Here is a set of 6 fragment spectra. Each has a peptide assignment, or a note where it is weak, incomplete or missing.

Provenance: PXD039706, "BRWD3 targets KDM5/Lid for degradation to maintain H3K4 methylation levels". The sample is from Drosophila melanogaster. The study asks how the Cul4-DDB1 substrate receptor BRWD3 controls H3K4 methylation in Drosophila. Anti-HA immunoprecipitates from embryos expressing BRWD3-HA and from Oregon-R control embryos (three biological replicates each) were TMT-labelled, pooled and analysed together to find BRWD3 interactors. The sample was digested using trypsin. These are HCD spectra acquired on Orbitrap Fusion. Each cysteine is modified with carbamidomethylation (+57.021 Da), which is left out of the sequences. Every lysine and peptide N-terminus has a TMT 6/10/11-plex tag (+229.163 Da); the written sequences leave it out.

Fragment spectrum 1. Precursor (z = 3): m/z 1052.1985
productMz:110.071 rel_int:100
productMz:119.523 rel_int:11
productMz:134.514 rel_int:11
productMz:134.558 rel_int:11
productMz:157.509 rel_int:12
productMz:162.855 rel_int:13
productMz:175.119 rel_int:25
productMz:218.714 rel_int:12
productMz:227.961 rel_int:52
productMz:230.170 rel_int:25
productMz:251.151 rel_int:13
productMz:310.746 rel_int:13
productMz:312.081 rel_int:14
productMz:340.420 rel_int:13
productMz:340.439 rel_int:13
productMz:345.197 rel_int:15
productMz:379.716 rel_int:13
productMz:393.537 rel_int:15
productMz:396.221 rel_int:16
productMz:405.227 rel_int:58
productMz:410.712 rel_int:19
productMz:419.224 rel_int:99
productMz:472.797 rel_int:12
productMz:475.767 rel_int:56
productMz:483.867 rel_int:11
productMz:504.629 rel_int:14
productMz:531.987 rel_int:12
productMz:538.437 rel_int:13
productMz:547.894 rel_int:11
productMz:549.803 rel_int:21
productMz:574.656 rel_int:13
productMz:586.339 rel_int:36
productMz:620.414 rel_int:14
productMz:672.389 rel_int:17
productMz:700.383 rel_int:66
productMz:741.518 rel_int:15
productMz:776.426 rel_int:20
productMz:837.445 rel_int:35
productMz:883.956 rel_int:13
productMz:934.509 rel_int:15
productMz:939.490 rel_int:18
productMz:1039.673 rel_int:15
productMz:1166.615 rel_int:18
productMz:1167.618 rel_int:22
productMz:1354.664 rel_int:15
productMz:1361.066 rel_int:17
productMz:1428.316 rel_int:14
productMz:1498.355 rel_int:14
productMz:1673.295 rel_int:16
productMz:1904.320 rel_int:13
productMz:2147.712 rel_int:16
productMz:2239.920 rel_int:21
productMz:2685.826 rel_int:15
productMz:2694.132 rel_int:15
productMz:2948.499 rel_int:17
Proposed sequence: DIQNHLFIEAGQYNDNLYGTSVASVR selected as M+1 (prob. 90%)
Explained intensity: 48%
Protein match: Disks large 1 tumor suppressor protein (dlg1, P31007)
Residues: 838-863
Order not shown by the fragments: I2-Q3, F7-D15, N16-L17, G19-V25
Peaks accounted for:
productMz:110.071 rel_int:100 label:imm H
productMz:119.523 rel_int:11 label:unknown
productMz:134.514 rel_int:11 label:unknown
productMz:134.558 rel_int:11 label:unknown
productMz:157.509 rel_int:12 label:unknown
productMz:162.855 rel_int:13 label:unknown
productMz:175.119 rel_int:25 label:y1
productMz:218.714 rel_int:12 label:unknown
productMz:227.961 rel_int:52 label:unknown
productMz:230.170 rel_int:25 label:whole tag
productMz:251.151 rel_int:13 label:int. HL
productMz:310.746 rel_int:13 label:unknown
productMz:312.081 rel_int:14 label:unknown
productMz:340.420 rel_int:13 label:unknown
productMz:340.439 rel_int:13 label:unknown
productMz:345.197 rel_int:15 label:b1
productMz:379.716 rel_int:13 label:unknown
productMz:393.537 rel_int:15 label:unknown
productMz:396.221 rel_int:16 label:unknown
productMz:405.227 rel_int:58 label:unknown
productMz:410.712 rel_int:19 label:b5-NH3²⁺
productMz:419.224 rel_int:99 label:b5²⁺
productMz:472.797 rel_int:12 label:unknown
productMz:475.767 rel_int:56 label:b6²⁺
productMz:483.867 rel_int:11 label:unknown
productMz:504.629 rel_int:14 label:unknown
productMz:531.987 rel_int:12 label:unknown
productMz:538.437 rel_int:13 label:unknown
productMz:547.894 rel_int:11 label:unknown
productMz:549.803 rel_int:21 label:unknown
productMz:574.656 rel_int:13 label:unknown
productMz:586.339 rel_int:36 label:b3
productMz:620.414 rel_int:14 label:unknown
productMz:672.389 rel_int:17 label:a4
productMz:700.383 rel_int:66 label:b4
productMz:741.518 rel_int:15 label:unknown
productMz:776.426 rel_int:20 label:y8
productMz:837.445 rel_int:35 label:b5
productMz:883.956 rel_int:13 label:unknown
productMz:934.509 rel_int:15 label:unknown
productMz:939.490 rel_int:18 label:y9
productMz:1039.673 rel_int:15 label:unknown
productMz:1166.615 rel_int:18 label:y11
productMz:1167.618 rel_int:22 label:y11 M+1
productMz:1354.664 rel_int:15 label:unknown
productMz:1361.066 rel_int:17 label:unknown
productMz:1428.316 rel_int:14 label:unknown
productMz:1498.355 rel_int:14 label:unknown
productMz:1673.295 rel_int:16 label:unknown
productMz:1904.320 rel_int:13 label:unknown
productMz:2147.712 rel_int:16 label:unknown
productMz:2239.920 rel_int:21 label:unknown
productMz:2685.826 rel_int:15 label:unknown
productMz:2694.132 rel_int:15 label:unknown
productMz:2948.499 rel_int:17 label:unknown

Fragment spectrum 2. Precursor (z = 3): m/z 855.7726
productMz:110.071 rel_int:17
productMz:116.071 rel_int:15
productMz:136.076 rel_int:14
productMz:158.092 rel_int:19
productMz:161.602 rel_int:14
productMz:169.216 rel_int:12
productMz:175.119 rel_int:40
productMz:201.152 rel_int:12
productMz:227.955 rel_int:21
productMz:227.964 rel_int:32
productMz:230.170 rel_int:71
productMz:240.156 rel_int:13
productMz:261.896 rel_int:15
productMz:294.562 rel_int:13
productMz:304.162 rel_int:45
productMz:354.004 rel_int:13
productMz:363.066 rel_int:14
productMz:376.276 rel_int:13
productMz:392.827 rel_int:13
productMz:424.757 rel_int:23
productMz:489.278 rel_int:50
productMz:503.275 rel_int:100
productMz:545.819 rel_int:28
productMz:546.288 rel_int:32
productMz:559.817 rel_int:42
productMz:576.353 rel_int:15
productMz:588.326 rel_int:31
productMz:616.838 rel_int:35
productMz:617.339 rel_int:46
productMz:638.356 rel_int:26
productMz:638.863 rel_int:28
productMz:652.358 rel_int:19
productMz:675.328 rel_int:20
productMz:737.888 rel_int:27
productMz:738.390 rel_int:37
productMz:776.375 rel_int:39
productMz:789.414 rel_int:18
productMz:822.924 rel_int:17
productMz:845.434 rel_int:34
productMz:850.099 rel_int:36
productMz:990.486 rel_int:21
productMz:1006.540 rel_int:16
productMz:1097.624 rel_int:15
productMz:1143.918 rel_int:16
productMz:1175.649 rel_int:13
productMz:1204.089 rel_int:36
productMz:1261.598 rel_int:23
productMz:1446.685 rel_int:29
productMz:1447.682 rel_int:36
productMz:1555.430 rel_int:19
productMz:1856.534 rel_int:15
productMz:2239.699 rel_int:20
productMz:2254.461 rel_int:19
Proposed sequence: KCEELGGAGNTNVTELEER selected as M+1 (prob. 99%)
Explained intensity: 53%
Protein match: Pericentrin-like protein, isoform F (Plp, Q400N2)
Residues: 2679-2697
Order not shown by the fragments: K1-E4, G9-N10, T11-N12, L16-E17
Peaks accounted for:
productMz:110.071 rel_int:17 label:unknown
productMz:116.071 rel_int:15 label:unknown
productMz:136.076 rel_int:14 label:unknown
productMz:158.092 rel_int:19 label:y1-NH3
productMz:161.602 rel_int:14 label:unknown
productMz:169.216 rel_int:12 label:unknown
productMz:175.119 rel_int:40 label:y1
productMz:201.152 rel_int:12 label:unknown
productMz:227.955 rel_int:21 label:unknown
productMz:227.964 rel_int:32 label:unknown
productMz:230.170 rel_int:71 label:whole tag
productMz:240.156 rel_int:13 label:unknown
productMz:261.896 rel_int:15 label:unknown
productMz:294.562 rel_int:13 label:unknown
productMz:304.162 rel_int:45 label:y2
productMz:354.004 rel_int:13 label:unknown
productMz:363.066 rel_int:14 label:unknown
productMz:376.276 rel_int:13 label:unknown
productMz:392.827 rel_int:13 label:unknown
productMz:424.757 rel_int:23 label:unknown
productMz:489.278 rel_int:50 label:unknown
productMz:503.275 rel_int:100 label:b4²⁺
productMz:545.819 rel_int:28 label:unknown
productMz:546.288 rel_int:32 label:y4
productMz:559.817 rel_int:42 label:b5²⁺
productMz:576.353 rel_int:15 label:unknown
productMz:588.326 rel_int:31 label:b6²⁺
productMz:616.838 rel_int:35 label:b7²⁺
productMz:617.339 rel_int:46 label:b7²⁺ M+1
productMz:638.356 rel_int:26 label:unknown
productMz:638.863 rel_int:28 label:unknown
productMz:652.358 rel_int:19 label:b8²⁺
productMz:675.328 rel_int:20 label:y5
productMz:737.888 rel_int:27 label:b10²⁺
productMz:738.390 rel_int:37 label:b10²⁺ M+1
productMz:776.375 rel_int:39 label:y6
productMz:789.414 rel_int:18 label:unknown
productMz:822.924 rel_int:17 label:unknown
productMz:845.434 rel_int:34 label:b12²⁺
productMz:850.099 rel_int:36 label:unknown
productMz:990.486 rel_int:21 label:unknown
productMz:1006.540 rel_int:16 label:unknown
productMz:1097.624 rel_int:15 label:unknown
productMz:1143.918 rel_int:16 label:unknown
productMz:1175.649 rel_int:13 label:b6
productMz:1204.089 rel_int:36 label:unknown
productMz:1261.598 rel_int:23 label:y11
productMz:1446.685 rel_int:29 label:y14
productMz:1447.682 rel_int:36 label:y14 M+1
productMz:1555.430 rel_int:19 label:unknown
productMz:1856.534 rel_int:15 label:unknown
productMz:2239.699 rel_int:20 label:unknown
productMz:2254.461 rel_int:19 label:unknown

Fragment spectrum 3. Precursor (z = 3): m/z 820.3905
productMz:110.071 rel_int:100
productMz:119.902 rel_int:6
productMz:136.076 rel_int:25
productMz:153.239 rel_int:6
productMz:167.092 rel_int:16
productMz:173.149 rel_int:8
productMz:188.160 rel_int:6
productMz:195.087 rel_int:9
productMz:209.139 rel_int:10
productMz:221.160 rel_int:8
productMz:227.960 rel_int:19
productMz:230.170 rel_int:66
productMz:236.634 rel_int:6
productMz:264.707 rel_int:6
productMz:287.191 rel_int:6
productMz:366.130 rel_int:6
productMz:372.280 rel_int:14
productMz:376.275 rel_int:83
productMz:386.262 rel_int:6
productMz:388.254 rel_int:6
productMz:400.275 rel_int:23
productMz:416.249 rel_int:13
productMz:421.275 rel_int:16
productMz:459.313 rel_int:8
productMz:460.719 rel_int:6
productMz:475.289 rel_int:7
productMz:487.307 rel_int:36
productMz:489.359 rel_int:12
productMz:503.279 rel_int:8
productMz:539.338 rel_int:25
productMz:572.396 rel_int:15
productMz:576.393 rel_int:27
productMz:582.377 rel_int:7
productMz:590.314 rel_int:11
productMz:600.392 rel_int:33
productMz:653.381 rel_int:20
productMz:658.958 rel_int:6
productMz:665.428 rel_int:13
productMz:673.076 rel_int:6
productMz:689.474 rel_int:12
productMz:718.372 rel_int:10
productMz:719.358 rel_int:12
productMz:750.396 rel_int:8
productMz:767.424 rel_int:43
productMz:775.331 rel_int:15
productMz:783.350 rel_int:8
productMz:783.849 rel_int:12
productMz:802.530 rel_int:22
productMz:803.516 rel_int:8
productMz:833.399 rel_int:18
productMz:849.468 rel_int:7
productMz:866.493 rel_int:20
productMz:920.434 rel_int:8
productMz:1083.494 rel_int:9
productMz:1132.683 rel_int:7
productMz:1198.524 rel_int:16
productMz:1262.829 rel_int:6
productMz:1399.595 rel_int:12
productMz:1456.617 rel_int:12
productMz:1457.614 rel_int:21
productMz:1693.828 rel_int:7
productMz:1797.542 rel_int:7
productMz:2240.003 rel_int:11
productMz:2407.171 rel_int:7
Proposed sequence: WSSQN(+0.98)SYDSNGHVNNYK (prob. 50%) / WSSQ(+0.98)NSYDSNGHVNNYK (prob. 45%)
Same sequence; the site is what is uncertain.
Protein match: Fondue, isoform B (fon, Q9VIX7)
Residues: 522-538
Peaks accounted for (first sequence):
productMz:110.071 rel_int:100 label:imm H
productMz:119.902 rel_int:6 label:unknown
productMz:136.076 rel_int:25 label:imm Y
productMz:153.239 rel_int:6 label:unknown
productMz:167.092 rel_int:16 label:int. GH-CO
productMz:173.149 rel_int:8 label:unknown
productMz:188.160 rel_int:6 label:unknown
productMz:195.087 rel_int:9 label:int. GH
productMz:209.139 rel_int:10 label:unknown
productMz:221.160 rel_int:8 label:unknown
productMz:227.960 rel_int:19 label:unknown
productMz:230.170 rel_int:66 label:whole tag
productMz:236.634 rel_int:6 label:unknown
productMz:264.707 rel_int:6 label:unknown
productMz:287.191 rel_int:6 label:unknown
productMz:366.130 rel_int:6 label:int. N(+0.98)SY
productMz:372.280 rel_int:14 label:unknown
productMz:376.275 rel_int:83 label:y1
productMz:386.262 rel_int:6 label:unknown
productMz:388.254 rel_int:6 label:a1
productMz:400.275 rel_int:23 label:unknown
productMz:416.249 rel_int:13 label:b1
productMz:421.275 rel_int:16 label:unknown
productMz:459.313 rel_int:8 label:unknown
productMz:460.719 rel_int:6 label:unknown
productMz:475.289 rel_int:7 label:a2
productMz:487.307 rel_int:36 label:unknown
productMz:489.359 rel_int:12 label:unknown
productMz:503.279 rel_int:8 label:b2
productMz:539.338 rel_int:25 label:y2
productMz:572.396 rel_int:15 label:unknown
productMz:576.393 rel_int:27 label:unknown
productMz:582.377 rel_int:7 label:unknown
productMz:590.314 rel_int:11 label:b3
productMz:600.392 rel_int:33 label:unknown
productMz:653.381 rel_int:20 label:y3
productMz:658.958 rel_int:6 label:unknown
productMz:665.428 rel_int:13 label:unknown
productMz:673.076 rel_int:6 label:unknown
productMz:689.474 rel_int:12 label:unknown
productMz:718.372 rel_int:10 label:b4
productMz:719.358 rel_int:12 label:unknown
productMz:750.396 rel_int:8 label:y4-NH3
productMz:767.424 rel_int:43 label:y4
productMz:775.331 rel_int:15 label:unknown
productMz:783.350 rel_int:8 label:unknown
productMz:783.849 rel_int:12 label:unknown
productMz:802.530 rel_int:22 label:unknown
productMz:803.516 rel_int:8 label:unknown
productMz:833.399 rel_int:18 label:b5
productMz:849.468 rel_int:7 label:y5-NH3
productMz:866.493 rel_int:20 label:y5
productMz:920.434 rel_int:8 label:b6
productMz:1083.494 rel_int:9 label:b7
productMz:1132.683 rel_int:7 label:unknown
productMz:1198.524 rel_int:16 label:b8
productMz:1262.829 rel_int:6 label:unknown
productMz:1399.595 rel_int:12 label:b10
productMz:1456.617 rel_int:12 label:b11
productMz:1457.614 rel_int:21 label:unknown
productMz:1693.828 rel_int:7 label:unknown
productMz:1797.542 rel_int:7 label:unknown
productMz:2240.003 rel_int:11 label:unknown
productMz:2407.171 rel_int:7 label:unknown

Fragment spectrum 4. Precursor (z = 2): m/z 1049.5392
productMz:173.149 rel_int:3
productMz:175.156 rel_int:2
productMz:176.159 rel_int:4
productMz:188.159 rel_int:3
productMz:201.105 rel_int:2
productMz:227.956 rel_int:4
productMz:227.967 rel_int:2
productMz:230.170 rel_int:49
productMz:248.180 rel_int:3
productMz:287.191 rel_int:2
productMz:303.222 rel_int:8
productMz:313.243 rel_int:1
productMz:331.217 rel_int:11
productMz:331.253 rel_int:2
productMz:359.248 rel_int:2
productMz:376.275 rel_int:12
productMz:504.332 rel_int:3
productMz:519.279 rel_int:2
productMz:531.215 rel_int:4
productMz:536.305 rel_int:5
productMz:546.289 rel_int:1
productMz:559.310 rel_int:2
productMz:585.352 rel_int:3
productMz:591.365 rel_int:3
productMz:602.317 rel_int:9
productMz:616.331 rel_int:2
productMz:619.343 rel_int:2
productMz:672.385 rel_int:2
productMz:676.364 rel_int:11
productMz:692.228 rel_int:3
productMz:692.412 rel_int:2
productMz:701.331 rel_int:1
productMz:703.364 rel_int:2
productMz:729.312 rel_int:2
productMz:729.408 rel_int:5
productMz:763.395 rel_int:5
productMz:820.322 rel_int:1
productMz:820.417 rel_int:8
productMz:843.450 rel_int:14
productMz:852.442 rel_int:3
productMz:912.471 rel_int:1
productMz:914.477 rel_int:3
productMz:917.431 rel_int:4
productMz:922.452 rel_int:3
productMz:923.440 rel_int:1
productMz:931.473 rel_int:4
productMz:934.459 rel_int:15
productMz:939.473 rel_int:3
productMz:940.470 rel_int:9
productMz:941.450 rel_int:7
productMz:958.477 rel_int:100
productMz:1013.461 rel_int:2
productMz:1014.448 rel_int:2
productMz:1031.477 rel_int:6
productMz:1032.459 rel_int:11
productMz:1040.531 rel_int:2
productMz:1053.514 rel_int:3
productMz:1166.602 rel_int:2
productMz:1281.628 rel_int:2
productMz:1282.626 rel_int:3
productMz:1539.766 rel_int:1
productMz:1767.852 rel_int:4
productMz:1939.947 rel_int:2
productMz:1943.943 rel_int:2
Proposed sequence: TPMGSIDLNSCTSQK selected as M+1 (prob. 99%)
Explained intensity: 32%
Protein match: Anillin (scra, Q9V4P1)
Residues: 1150-1164
Order not shown by the fragments: P2-M3
Peaks accounted for:
productMz:173.149 rel_int:3 label:unknown
productMz:175.156 rel_int:2 label:unknown
productMz:176.159 rel_int:4 label:unknown
productMz:188.159 rel_int:3 label:unknown
productMz:201.105 rel_int:2 label:unknown
productMz:227.956 rel_int:4 label:unknown
productMz:227.967 rel_int:2 label:unknown
productMz:230.170 rel_int:49 label:whole tag
productMz:248.180 rel_int:3 label:unknown
productMz:287.191 rel_int:2 label:unknown
productMz:303.222 rel_int:8 label:a1
productMz:313.243 rel_int:1 label:unknown
productMz:331.217 rel_int:11 label:b1
productMz:331.253 rel_int:2 label:unknown
productMz:359.248 rel_int:2 label:y1-NH3
productMz:376.275 rel_int:12 label:y1
productMz:504.332 rel_int:3 label:y2
productMz:519.279 rel_int:2 label:unknown
productMz:531.215 rel_int:4 label:unknown
productMz:536.305 rel_int:5 label:unknown
productMz:546.289 rel_int:1 label:unknown
productMz:559.310 rel_int:2 label:b3
productMz:585.352 rel_int:3 label:unknown
productMz:591.365 rel_int:3 label:y3
productMz:602.317 rel_int:9 label:unknown
productMz:616.331 rel_int:2 label:b4
productMz:619.343 rel_int:2 label:unknown
productMz:672.385 rel_int:2 label:unknown
productMz:676.364 rel_int:11 label:unknown
productMz:692.228 rel_int:3 label:unknown
productMz:692.412 rel_int:2 label:y4
productMz:701.331 rel_int:1 label:unknown
productMz:703.364 rel_int:2 label:b5
productMz:729.312 rel_int:2 label:unknown
productMz:729.408 rel_int:5 label:unknown
productMz:763.395 rel_int:5 label:unknown
productMz:820.322 rel_int:1 label:unknown
productMz:820.417 rel_int:8 label:unknown
productMz:843.450 rel_int:14 label:unknown
productMz:852.442 rel_int:3 label:y5
productMz:912.471 rel_int:1 label:unknown
productMz:914.477 rel_int:3 label:unknown
productMz:917.431 rel_int:4 label:unknown
productMz:922.452 rel_int:3 label:y6-NH3
productMz:923.440 rel_int:1 label:unknown
productMz:931.473 rel_int:4 label:b7
productMz:934.459 rel_int:15 label:unknown
productMz:939.473 rel_int:3 label:y6
productMz:940.470 rel_int:9 label:y6 M+1
productMz:941.450 rel_int:7 label:unknown
productMz:958.477 rel_int:100 label:unknown
productMz:1013.461 rel_int:2 label:unknown
productMz:1014.448 rel_int:2 label:unknown
productMz:1031.477 rel_int:6 label:unknown
productMz:1032.459 rel_int:11 label:unknown
productMz:1040.531 rel_int:2 label:prec-NH3²⁺
productMz:1053.514 rel_int:3 label:y7
productMz:1166.602 rel_int:2 label:y8
productMz:1281.628 rel_int:2 label:y9
productMz:1282.626 rel_int:3 label:y9 M+1
productMz:1539.766 rel_int:1 label:unknown
productMz:1767.852 rel_int:4 label:unknown
productMz:1939.947 rel_int:2 label:unknown
productMz:1943.943 rel_int:2 label:unknown

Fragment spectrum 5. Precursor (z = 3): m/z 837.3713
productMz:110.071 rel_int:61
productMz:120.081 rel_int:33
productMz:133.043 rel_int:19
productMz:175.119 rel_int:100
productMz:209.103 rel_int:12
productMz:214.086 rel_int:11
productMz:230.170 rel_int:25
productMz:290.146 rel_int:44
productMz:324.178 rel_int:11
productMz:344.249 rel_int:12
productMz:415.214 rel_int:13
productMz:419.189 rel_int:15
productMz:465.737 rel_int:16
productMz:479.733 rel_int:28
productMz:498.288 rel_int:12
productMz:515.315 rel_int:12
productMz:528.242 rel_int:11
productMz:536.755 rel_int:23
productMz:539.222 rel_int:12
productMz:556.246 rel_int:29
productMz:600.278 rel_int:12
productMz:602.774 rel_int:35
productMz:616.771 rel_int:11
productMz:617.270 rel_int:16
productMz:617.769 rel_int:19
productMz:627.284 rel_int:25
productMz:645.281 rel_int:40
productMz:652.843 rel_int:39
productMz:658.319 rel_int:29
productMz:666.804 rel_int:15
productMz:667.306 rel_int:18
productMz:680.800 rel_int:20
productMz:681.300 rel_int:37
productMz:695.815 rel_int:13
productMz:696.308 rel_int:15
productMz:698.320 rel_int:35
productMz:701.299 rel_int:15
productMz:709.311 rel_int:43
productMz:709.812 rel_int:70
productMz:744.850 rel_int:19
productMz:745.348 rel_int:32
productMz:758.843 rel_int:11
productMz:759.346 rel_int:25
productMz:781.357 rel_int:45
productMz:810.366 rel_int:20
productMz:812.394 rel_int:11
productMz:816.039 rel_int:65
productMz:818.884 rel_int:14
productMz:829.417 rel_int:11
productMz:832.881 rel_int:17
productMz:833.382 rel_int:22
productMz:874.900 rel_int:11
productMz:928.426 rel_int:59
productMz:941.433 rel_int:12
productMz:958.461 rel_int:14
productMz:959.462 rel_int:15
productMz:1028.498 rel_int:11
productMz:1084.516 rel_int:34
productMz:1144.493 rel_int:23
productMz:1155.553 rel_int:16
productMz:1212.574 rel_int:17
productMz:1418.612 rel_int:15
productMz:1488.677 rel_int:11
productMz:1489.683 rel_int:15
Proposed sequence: RECPGENCGAGVFM(+15.99)AAHEDR selected as M+2 (prob. 99%)
Explained intensity: 68%
Protein match: Ubiquitin-ribosomal protein eS31 fusion protein (RpS27A, P15357)
Residues: 119-138
Order not shown by the fragments: R1-E2, C3-G5, F13-M14
Peaks accounted for:
productMz:110.071 rel_int:61 label:imm H
productMz:120.081 rel_int:33 label:imm F
productMz:133.043 rel_int:19 label:imm C(cam)
productMz:175.119 rel_int:100 label:y1
productMz:209.103 rel_int:12 label:int. AH
productMz:214.086 rel_int:11 label:unknown
productMz:230.170 rel_int:25 label:whole tag
productMz:290.146 rel_int:44 label:y2
productMz:324.178 rel_int:11 label:unknown
productMz:344.249 rel_int:12 label:unknown
productMz:415.214 rel_int:13 label:b5²⁺
productMz:419.189 rel_int:15 label:y3
productMz:465.737 rel_int:16 label:unknown
productMz:479.733 rel_int:28 label:b6²⁺
productMz:498.288 rel_int:12 label:b2-NH3
productMz:515.315 rel_int:12 label:b2
productMz:528.242 rel_int:11 label:b7-NH3²⁺
productMz:536.755 rel_int:23 label:b7²⁺
productMz:539.222 rel_int:12 label:y4-NH3
productMz:556.246 rel_int:29 label:y4
productMz:600.278 rel_int:12 label:unknown
productMz:602.774 rel_int:35 label:unknown
productMz:616.771 rel_int:11 label:b8²⁺
productMz:617.270 rel_int:16 label:b8²⁺ M+1
productMz:617.769 rel_int:19 label:b8²⁺ M+2
productMz:627.284 rel_int:25 label:y5
productMz:645.281 rel_int:40 label:b9²⁺
productMz:652.843 rel_int:39 label:unknown
productMz:658.319 rel_int:29 label:b3-NH3
productMz:666.804 rel_int:15 label:unknown
productMz:667.306 rel_int:18 label:unknown
productMz:680.800 rel_int:20 label:b10²⁺
productMz:681.300 rel_int:37 label:y6-NH3
productMz:695.815 rel_int:13 label:unknown
productMz:696.308 rel_int:15 label:unknown
productMz:698.320 rel_int:35 label:y6
productMz:701.299 rel_int:15 label:unknown
productMz:709.311 rel_int:43 label:b11²⁺
productMz:709.812 rel_int:70 label:b11²⁺ M+1
productMz:744.850 rel_int:19 label:unknown
productMz:745.348 rel_int:32 label:unknown
productMz:758.843 rel_int:11 label:b12²⁺
productMz:759.346 rel_int:25 label:b12²⁺ M+1
productMz:781.357 rel_int:45 label:y7-CH4SO
productMz:810.366 rel_int:20 label:unknown
productMz:812.394 rel_int:11 label:b5-NH3
productMz:816.039 rel_int:65 label:unknown
productMz:818.884 rel_int:14 label:unknown
productMz:829.417 rel_int:11 label:b5
productMz:832.881 rel_int:17 label:unknown
productMz:833.382 rel_int:22 label:unknown
productMz:874.900 rel_int:11 label:unknown
productMz:928.426 rel_int:59 label:y8-CH4SO
productMz:941.433 rel_int:12 label:unknown
productMz:958.461 rel_int:14 label:b6
productMz:959.462 rel_int:15 label:b6 M+1
productMz:1028.498 rel_int:11 label:unknown
productMz:1084.516 rel_int:34 label:y10-CH4SO
productMz:1144.493 rel_int:23 label:unknown
productMz:1155.553 rel_int:16 label:y11-CH4SO
productMz:1212.574 rel_int:17 label:y12-CH4SO
productMz:1418.612 rel_int:15 label:unknown
productMz:1488.677 rel_int:11 label:unknown
productMz:1489.683 rel_int:15 label:unknown

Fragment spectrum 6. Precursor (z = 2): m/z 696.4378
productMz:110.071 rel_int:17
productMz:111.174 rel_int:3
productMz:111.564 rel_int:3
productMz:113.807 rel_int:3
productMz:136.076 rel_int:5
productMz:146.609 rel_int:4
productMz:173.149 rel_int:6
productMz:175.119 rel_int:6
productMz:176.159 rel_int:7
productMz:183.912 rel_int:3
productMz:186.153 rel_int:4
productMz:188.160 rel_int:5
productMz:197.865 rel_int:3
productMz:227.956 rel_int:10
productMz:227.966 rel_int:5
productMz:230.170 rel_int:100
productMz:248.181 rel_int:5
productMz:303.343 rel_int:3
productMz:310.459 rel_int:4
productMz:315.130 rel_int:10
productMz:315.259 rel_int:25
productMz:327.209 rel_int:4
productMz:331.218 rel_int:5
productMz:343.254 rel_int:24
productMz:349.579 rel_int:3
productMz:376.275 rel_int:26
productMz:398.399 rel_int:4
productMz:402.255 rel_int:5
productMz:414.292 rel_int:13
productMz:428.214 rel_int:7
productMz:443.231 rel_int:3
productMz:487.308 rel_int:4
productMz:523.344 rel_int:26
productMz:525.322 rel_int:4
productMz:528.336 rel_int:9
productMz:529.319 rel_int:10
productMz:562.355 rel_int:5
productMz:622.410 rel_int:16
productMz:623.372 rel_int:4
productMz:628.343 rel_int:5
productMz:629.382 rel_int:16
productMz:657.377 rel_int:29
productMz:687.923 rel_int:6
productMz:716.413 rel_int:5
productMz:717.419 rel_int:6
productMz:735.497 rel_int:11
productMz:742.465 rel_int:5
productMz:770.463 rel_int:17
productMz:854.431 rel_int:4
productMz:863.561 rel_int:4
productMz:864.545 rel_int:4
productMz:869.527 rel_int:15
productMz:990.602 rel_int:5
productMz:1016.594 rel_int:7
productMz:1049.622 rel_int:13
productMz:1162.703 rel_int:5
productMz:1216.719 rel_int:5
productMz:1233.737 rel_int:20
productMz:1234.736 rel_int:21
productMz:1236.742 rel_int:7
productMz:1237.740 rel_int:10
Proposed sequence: IANQ(+0.98)IVFK (prob. 65%) / IAN(+0.98)QIVFK (prob. 35%)
Same sequence; the site is what is uncertain.
Protein match: Small ribosomal subunit protein eS19A (RpS19a, P39018)
Residues: 134-141
Peaks accounted for (first sequence):
productMz:110.071 rel_int:17 label:unknown
productMz:111.174 rel_int:3 label:unknown
productMz:111.564 rel_int:3 label:unknown
productMz:113.807 rel_int:3 label:unknown
productMz:136.076 rel_int:5 label:unknown
productMz:146.609 rel_int:4 label:unknown
productMz:173.149 rel_int:6 label:unknown
productMz:175.119 rel_int:6 label:unknown
productMz:176.159 rel_int:7 label:unknown
productMz:183.912 rel_int:3 label:unknown
productMz:186.153 rel_int:4 label:unknown
productMz:188.160 rel_int:5 label:unknown
productMz:197.865 rel_int:3 label:unknown
productMz:227.956 rel_int:10 label:unknown
productMz:227.966 rel_int:5 label:unknown
productMz:230.170 rel_int:100 label:whole tag
productMz:248.181 rel_int:5 label:unknown
productMz:303.343 rel_int:3 label:unknown
productMz:310.459 rel_int:4 label:unknown
productMz:315.130 rel_int:10 label:int. ANQ(+0.98)
productMz:315.259 rel_int:25 label:a1
productMz:327.209 rel_int:4 label:unknown
productMz:331.218 rel_int:5 label:unknown
productMz:343.254 rel_int:24 label:b1
productMz:349.579 rel_int:3 label:unknown
productMz:376.275 rel_int:26 label:y1
productMz:398.399 rel_int:4 label:unknown
productMz:402.255 rel_int:5 label:unknown
productMz:414.292 rel_int:13 label:b2
productMz:428.214 rel_int:7 label:int. ANQ(+0.98)I
productMz:443.231 rel_int:3 label:unknown
productMz:487.308 rel_int:4 label:unknown
productMz:523.344 rel_int:26 label:y2
productMz:525.322 rel_int:4 label:unknown
productMz:528.336 rel_int:9 label:b3
productMz:529.319 rel_int:10 label:unknown
productMz:562.355 rel_int:5 label:unknown
productMz:622.410 rel_int:16 label:y3
productMz:623.372 rel_int:4 label:unknown
productMz:628.343 rel_int:5 label:unknown
productMz:629.382 rel_int:16 label:a4
productMz:657.377 rel_int:29 label:b4
productMz:687.923 rel_int:6 label:prec-NH3²⁺
productMz:716.413 rel_int:5 label:unknown
productMz:717.419 rel_int:6 label:unknown
productMz:735.497 rel_int:11 label:y4
productMz:742.465 rel_int:5 label:a5
productMz:770.463 rel_int:17 label:b5
productMz:854.431 rel_int:4 label:unknown
productMz:863.561 rel_int:4 label:unknown
productMz:864.545 rel_int:4 label:y5
productMz:869.527 rel_int:15 label:b6
productMz:990.602 rel_int:5 label:unknown
productMz:1016.594 rel_int:7 label:b7
productMz:1049.622 rel_int:13 label:y7
productMz:1162.703 rel_int:5 label:unknown
productMz:1216.719 rel_int:5 label:unknown
productMz:1233.737 rel_int:20 label:unknown
productMz:1234.736 rel_int:21 label:unknown
productMz:1236.742 rel_int:7 label:unknown
productMz:1237.740 rel_int:10 label:unknown